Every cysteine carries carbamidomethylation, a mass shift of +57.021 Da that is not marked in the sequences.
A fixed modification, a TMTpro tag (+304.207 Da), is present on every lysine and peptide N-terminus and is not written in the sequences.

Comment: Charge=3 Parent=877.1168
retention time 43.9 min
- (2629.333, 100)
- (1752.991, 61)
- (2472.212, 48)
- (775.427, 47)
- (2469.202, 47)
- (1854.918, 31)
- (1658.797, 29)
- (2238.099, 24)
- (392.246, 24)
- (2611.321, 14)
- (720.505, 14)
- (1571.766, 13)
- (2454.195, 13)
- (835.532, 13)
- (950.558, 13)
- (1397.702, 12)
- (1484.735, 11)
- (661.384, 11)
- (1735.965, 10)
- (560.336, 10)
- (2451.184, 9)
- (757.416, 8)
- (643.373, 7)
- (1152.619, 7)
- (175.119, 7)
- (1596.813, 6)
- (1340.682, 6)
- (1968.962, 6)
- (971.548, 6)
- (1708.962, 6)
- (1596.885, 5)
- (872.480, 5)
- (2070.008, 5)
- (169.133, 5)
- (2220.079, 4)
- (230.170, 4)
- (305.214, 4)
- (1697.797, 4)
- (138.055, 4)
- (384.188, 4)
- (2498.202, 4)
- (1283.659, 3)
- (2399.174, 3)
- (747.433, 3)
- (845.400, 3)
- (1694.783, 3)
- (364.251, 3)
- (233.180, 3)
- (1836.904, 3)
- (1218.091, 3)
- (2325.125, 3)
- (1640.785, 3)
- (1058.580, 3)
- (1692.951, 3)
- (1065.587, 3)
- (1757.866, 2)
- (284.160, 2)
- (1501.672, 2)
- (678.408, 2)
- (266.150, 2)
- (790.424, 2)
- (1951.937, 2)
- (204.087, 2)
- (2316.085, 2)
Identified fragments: y1 +R at 175.119; y3 +KI at 720.505; y4 +D at 835.532; y5 +D at 950.558; y6 +D at 1065.587; y7 +S at 1152.619; y8 +M at 1283.659; y9 +G at 1340.682; y10 +G at 1397.702; y11 +S at 1484.735; y12 +S at 1571.766; y13 +S at 1658.797; y14 +V at 1757.866; y15 +P at 1854.918; y16 +N at 1968.962; y17 +T at 2070.008; y19 +PA at 2238.099; b1 +S at 392.246; b3 +PA at 560.336; b4 +T at 661.384; b5 +N at 775.427; b6 +P at 872.480; b7 +V at 971.548; b8 +S at 1058.580; y13-H2O at 1640.785; y15-H2O at 1836.904; y16-NH3 at 1951.937; y19-H2O at 2220.079; b4-H2O at 643.373; b5-H2O at 757.416; b18-NH3 at 2325.125; a1 at 364.251; a5 at 747.433; precursor at 2629.333; internal PVS-H2O at 266.150; internal PVS at 284.160; internal PATN at 384.188; cleaved tag at 305.214
First choice: SPATNPVSSSGGMSDDDKIR
Confidence in the match: very strong
Modified residues: only the fixed ones; Calculated monoisotopic mass: 2628.3310 Da; Intensity explained: 63%; Cleavages seen: 17 of 19

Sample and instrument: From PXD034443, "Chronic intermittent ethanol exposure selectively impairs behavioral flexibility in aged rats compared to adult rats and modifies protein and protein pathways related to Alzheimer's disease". Organism: Rattus norvegicus. Sample details: material: hippocampus; time: aged (70 weeks old at start); tmt mix: ethanol gavage and water gavage rats; fraction: 20. Digestion of the proteins employed trypsin. The peptides were measured on Q Exactive HF.